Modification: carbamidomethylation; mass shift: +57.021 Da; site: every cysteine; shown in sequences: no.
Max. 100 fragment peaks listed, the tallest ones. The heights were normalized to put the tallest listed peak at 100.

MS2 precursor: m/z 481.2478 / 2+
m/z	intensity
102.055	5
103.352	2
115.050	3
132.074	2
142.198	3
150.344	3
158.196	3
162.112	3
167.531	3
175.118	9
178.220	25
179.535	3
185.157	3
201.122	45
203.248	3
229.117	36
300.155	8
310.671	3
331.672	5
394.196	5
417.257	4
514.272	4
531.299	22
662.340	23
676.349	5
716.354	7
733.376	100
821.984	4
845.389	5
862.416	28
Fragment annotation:
- y1 +R, 175.12
- y2 +K(gg), 417.26
- y3 +N, 531.30
- y4 +M, 662.34
- y4++, 331.67
- y5 +A, 733.38
- y6 +E, 862.42
- b2 +VE, 229.12
- b3 +A, 300.16
- b6++ +MNK(gg), 394.20
- y3-NH3, 514.27
- y5-NH3, 716.35
- y6-NH3, 845.39
- a2, 201.12
- immonium E, 102.06
Match: VEAMNK(gg)R (confidence 99%)
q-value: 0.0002 | From protein: X-ray repair cross-complementing protein 6 (XRCC6, P12956) | Protein positions: 511-517 | Protein's organism: Homo sapiens | Measured neutral mass: 960.481 Da | Residues whose order the peaks leave open: none

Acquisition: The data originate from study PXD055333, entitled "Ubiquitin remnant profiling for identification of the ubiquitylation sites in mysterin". Source species: Homo sapiens. Sample details: strain: HEK293T; material: cells; genotype: mysterin RZ finger mutant (H4509A) overexpression; extract: K-ε-GG ubiquitin remnant peptide enrichment. The digestion used trypsin. Peptides were fragmented with HCD and the spectra were recorded on Orbitrap Fusion Lumos.